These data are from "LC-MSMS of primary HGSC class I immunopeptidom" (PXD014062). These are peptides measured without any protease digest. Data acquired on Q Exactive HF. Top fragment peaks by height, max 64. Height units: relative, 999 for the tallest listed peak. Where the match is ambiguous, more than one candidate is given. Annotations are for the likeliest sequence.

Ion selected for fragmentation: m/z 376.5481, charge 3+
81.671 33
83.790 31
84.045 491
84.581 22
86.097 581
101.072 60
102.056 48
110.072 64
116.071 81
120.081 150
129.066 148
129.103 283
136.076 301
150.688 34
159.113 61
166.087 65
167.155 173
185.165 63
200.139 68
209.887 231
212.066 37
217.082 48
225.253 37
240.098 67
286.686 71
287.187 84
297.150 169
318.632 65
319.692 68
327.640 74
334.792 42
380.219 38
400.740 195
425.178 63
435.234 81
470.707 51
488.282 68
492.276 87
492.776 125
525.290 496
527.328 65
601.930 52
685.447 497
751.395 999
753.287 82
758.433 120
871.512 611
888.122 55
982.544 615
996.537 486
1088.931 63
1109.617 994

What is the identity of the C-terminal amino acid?
Residue: leucine or isoleucine (L/I).

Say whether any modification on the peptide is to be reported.
No, none to report.

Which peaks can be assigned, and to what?
84.05 → imm Q-NH3
86.10 → imm L/I
101.07 → a1
240.10 → b2-NH3
286.69 → y4(2+)
400.74 → y6(2+)
425.18 → b4-H2O
685.45 → y5
871.51 → y7
982.54 → y8-NH3
996.54 → b8

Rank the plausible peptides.
#1 QQADLQRRL: 99%